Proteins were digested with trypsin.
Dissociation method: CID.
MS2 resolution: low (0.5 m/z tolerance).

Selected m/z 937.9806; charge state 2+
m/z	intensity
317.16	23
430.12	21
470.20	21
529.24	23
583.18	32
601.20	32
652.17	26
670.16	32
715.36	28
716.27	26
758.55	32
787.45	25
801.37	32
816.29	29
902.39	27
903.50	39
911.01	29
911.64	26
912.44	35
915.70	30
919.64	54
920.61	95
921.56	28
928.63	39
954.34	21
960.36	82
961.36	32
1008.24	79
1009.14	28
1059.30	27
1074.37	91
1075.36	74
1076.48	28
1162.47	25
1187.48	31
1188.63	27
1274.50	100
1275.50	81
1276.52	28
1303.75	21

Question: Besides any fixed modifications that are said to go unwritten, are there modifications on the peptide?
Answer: Nope.

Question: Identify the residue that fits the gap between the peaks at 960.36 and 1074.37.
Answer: It works out to 114.01, which fits asparagine (N) (residue mass 114.04).

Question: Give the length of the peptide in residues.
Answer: Number of residues: 18.

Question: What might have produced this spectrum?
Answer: EGDWLSLNGSTGEVILGK
Reliability: confident, 99%

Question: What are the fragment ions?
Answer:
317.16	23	y3
430.12	21	y4
470.20	21	?
529.24	23	y5
583.18	32	b5-H2O
601.20	32	b5
652.17	26	?
670.16	32	b6-H2O
715.36	28	y7
716.27	26	?
758.55	32	?
787.45	25	y15++
801.37	32	b7
816.29	29	y8
902.39	27	?
903.50	39	y9
911.01	29	?
911.64	26	?
912.44	35	?
915.70	30	?
919.64	54	?
920.61	95	?
921.56	28	?
928.63	39	precursor-H2O++
954.34	21	b9-H2O
960.36	82	y10
961.36	32	y10 M+1
1008.24	79	?
1009.14	28	?
1059.30	27	b10
1074.37	91	y11
1075.36	74	y11 M+1
1076.48	28	?
1162.47	25	?
1187.48	31	y12
1188.63	27	y12 M+1
1274.50	100	y13
1275.50	81	y13 M+1
1276.52	28	?
1303.75	21	?